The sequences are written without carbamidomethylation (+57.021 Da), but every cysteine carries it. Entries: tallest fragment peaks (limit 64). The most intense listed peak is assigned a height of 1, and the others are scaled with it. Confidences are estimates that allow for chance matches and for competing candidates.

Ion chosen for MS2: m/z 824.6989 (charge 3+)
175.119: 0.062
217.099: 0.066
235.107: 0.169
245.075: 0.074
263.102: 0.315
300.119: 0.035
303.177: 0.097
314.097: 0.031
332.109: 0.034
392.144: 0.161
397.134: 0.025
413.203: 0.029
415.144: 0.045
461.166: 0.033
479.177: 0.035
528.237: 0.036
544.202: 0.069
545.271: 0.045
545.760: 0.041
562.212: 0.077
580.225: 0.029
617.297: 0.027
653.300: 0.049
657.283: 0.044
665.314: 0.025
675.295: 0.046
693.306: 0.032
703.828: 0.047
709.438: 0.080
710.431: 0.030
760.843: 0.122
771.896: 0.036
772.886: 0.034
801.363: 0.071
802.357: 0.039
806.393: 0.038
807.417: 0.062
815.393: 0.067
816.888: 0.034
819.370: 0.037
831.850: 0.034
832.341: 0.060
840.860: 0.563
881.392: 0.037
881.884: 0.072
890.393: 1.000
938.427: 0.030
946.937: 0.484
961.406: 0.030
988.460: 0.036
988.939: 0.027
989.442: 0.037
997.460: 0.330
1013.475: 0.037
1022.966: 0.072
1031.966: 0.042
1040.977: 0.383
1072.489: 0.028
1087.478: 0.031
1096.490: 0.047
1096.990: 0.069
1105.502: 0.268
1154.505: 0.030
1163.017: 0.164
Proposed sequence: FDESTIVCNTSEGGRW(ox)GQEQR [fairly high]
Elemental formula: C101H154N32O39S; Monoisotopic mass: 2471.0772 Da; Intensity explained: 84%; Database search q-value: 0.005; Source protein: Galectin-2 (Lgals2, Q9CQW5); Measured neutral mass: 2471.075 Da
Annotation:
175.119: 0.062 y1
217.099: 0.066 n/a
235.107: 0.169 a2
245.075: 0.074 internal DE
263.102: 0.315 b2
300.119: 0.035 n/a
303.177: 0.097 y2
314.097: 0.031 internal DES-H2O
332.109: 0.034 internal DES
392.144: 0.161 b3
397.134: 0.025 n/a
413.203: 0.029 n/a
415.144: 0.045 n/a
461.166: 0.033 b4-H2O
479.177: 0.035 b4
528.237: 0.036 n/a
544.202: 0.069 n/a
545.271: 0.045 n/a
545.760: 0.041 n/a
562.212: 0.077 b5-H2O
580.225: 0.029 b5
617.297: 0.027 y5
653.300: 0.049 y11++
657.283: 0.044 n/a
665.314: 0.025 a6
675.295: 0.046 b6-H2O
693.306: 0.032 b6
703.828: 0.047 y12++
709.438: 0.080 n/a
710.431: 0.030 n/a
760.843: 0.122 y13++
771.896: 0.036 n/a
772.886: 0.034 n/a
801.363: 0.071 y6-H2O
802.357: 0.039 n/a
806.393: 0.038 n/a
807.417: 0.062 n/a
815.393: 0.067 n/a
816.888: 0.034 n/a
819.370: 0.037 y6
831.850: 0.034 y14-H2O++
832.341: 0.060 y14-NH3++
840.860: 0.563 y14++
881.392: 0.037 y15-H2O++
881.884: 0.072 y15-NH3++
890.393: 1.000 y15++
938.427: 0.030 y16-NH3++
946.937: 0.484 y16++
961.406: 0.030 n/a
988.460: 0.036 y17-H2O++
988.939: 0.027 y17-NH3++
989.442: 0.037 y17-NH3++ iso1
997.460: 0.330 y17++
1013.475: 0.037 n/a
1022.966: 0.072 n/a
1031.966: 0.042 y18-H2O++
1040.977: 0.383 y18++
1072.489: 0.028 y9-NH3
1087.478: 0.031 n/a
1096.490: 0.047 y19-H2O++
1096.990: 0.069 y19-NH3++
1105.502: 0.268 y19++
1154.505: 0.030 y20-NH3++
1163.017: 0.164 y20++

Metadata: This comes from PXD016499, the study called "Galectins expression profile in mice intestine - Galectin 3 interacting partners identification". Sample from Mus musculus. Experimental condition: strain: C57BL/6; material: jejunum enterocytes. The peptides come from proteins digested with trypsin. The fragmentation method was HCD.